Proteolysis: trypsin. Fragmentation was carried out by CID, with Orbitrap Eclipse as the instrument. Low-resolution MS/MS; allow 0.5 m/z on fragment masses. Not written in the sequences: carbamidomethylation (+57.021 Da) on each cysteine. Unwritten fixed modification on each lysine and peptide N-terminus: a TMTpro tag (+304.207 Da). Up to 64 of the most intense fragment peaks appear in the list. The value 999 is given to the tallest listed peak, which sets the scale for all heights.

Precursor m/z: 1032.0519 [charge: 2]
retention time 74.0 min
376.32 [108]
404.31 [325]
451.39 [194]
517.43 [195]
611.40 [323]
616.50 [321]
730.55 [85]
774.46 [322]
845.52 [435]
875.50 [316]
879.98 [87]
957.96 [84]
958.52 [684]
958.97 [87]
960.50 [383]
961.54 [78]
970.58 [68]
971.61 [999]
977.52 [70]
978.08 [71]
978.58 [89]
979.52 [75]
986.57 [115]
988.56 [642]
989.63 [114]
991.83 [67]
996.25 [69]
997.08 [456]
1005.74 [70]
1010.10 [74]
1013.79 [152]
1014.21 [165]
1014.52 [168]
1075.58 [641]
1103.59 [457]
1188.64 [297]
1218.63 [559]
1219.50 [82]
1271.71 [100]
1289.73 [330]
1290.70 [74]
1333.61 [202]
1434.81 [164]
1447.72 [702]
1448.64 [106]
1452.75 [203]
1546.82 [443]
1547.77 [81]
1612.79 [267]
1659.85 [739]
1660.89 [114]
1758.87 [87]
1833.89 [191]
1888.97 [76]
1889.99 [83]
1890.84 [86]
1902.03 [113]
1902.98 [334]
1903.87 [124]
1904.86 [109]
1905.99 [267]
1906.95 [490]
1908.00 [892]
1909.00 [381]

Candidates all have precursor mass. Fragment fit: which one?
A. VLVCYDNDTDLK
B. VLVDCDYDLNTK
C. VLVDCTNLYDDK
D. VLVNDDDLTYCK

Answer: D
Matched fragment ions of the b and y series: 8 for A, 8 for B, 10 for C and 22 for D.

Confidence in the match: firm
Interpreted peaks: a1 (376.32), b1 (404.31), y1 (451.39), b2 (517.43), y2 (611.40), b3 (616.50), b4 (730.55), y3 (774.46), b5 (845.52), y4 (875.50), b6 (960.50), b6 M+1 (961.54), y5-H2O (970.58), y5 (988.56), y5 M+1 (989.63), b7 (1075.58), y6 (1103.59), b8 (1188.64), y7 (1218.63), y7 M+1 (1219.50), b9-H2O (1271.71), b9 (1289.73), b9 M+1 (1290.70), y8 (1333.61), b10-H2O (1434.81), y9 (1447.72), y9 M+1 (1448.64), b10 (1452.75), y10 (1546.82), y10 M+1 (1547.77), b11 (1612.79), y11 (1659.85), y11 M+1 (1660.89)